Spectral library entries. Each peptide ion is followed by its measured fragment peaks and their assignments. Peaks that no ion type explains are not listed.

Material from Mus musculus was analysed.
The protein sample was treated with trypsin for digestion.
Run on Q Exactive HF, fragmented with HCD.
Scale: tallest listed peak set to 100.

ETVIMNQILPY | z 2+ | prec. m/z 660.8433
(279.133 | 100) = y2,(136.075 | 18) = Y immonium,(312.154 | 13) = b3-18,(213.086 | 11) = b2-18,(330.165 | 11) = b3,
(374.147 | 10) = internal MNQ,(425.239 | 9) = b4-18,(487.228 | 8) = internal IMNQ,(443.252 | 7) = b4,(356.194 | 7) = internal NQI,
(231.097 | 4) = b2,(556.278 | 4) = b5-18,(359.172 | 4) = internal IMN,(392.217 | 4) = y3,(798.378 | 4) = b7-18,
(816.389 | 4) = b7,(799.365 | 4) = b7-17,(182.080 | 3) = y1,(415.255 | 2) = a4,(574.289 | 1) = b5,
(670.323 | 1) = b6-18,(929.470 | 1) = b8
P(correct): 0.99

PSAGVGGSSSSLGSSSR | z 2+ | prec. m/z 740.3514
(1068.485 | 100) = y12,(313.150 | 45) = b4,(1011.454 | 27) = y11,(1224.569 | 23) = y14,(157.096 | 21) = a2,
(384.222 | 20) = a5,(167.081 | 18) = b2-18,(238.117 | 18) = b3-18,(185.091 | 17) = b2,(1167.541 | 14) = y13,
(1295.617 | 13) = y15,(493.234 | 8) = y5,(1382.638 | 8) = y16,(412.217 | 7) = b5,(954.442 | 7) = y10,
(256.128 | 7) = b3,(216.097 | 6) = internal SAG,(867.418 | 5) = y9,(780.373 | 5) = y8,(175.118 | 5) = y1,
(1050.462 | 5) = y12-18,(394.208 | 4) = b5-18,(534.757 | 4) = y12^2+,(159.077 | 4) = internal SA,(693.356 | 3) = y7
P(correct): 0.99

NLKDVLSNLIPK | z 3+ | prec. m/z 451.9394
(244.165 | 100) = y2,(129.102 | 46) = y1-18,(202.082 | 33) = internal SN,(570.321 | 31) = b5,(315.166 | 28) = internal LSN,
(147.112 | 28) = y1,(200.138 | 25) = a2,(471.255 | 21) = b4,(226.154 | 18) = y2-18,(130.086 | 15) = y1-17,
(228.134 | 15) = b2,(454.225 | 11) = b4-17,(671.405 | 7) = y6,(343.196 | 7) = internal KDV,(357.248 | 6) = y3,
(553.296 | 6) = b5-17,(339.201 | 6) = b3-17,(456.284 | 5) = internal LKDV,(470.333 | 3) = y4,(542.331 | 2) = a5,
(356.229 | 2) = b3,(584.372 | 2) = y5,(552.319 | 2) = b5-18,(341.220 | 2) = internal NLI,(297.152 | 2) = internal LSN-18,
(567.351 | 2) = y5-17
P(correct): 0.99

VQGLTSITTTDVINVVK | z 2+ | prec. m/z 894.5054
(285.155 | 100) = b3,(228.134 | 100) = b2,(129.102 | 74) = y1-18,(1089.609 | 60) = y10,(1289.735 | 33) = y12,
(1390.766 | 31) = y13,(1560.871 | 27) = y15,(459.289 | 27) = y4,(370.244 | 25) = a4,(147.113 | 24) = y1,
(988.561 | 23) = y9,(1202.700 | 23) = y11,(211.107 | 22) = b2-17,(299.171 | 22) = internal QGL,(272.158 | 20) = internal GLT,
(572.375 | 16) = y5,(246.181 | 14) = y2,(130.086 | 14) = y1-17,(671.438 | 13) = y6,(254.148 | 13) = internal GLT-18,
(268.129 | 11) = b3-17,(887.511 | 11) = y8,(786.468 | 10) = y7,(228.171 | 6) = y2-18,(398.238 | 6) = b4,
(568.308 | 6) = b6-18,(200.139 | 5) = a2,(419.174 | 5) = internal TTTD,(345.249 | 5) = y3
P(correct): 0.99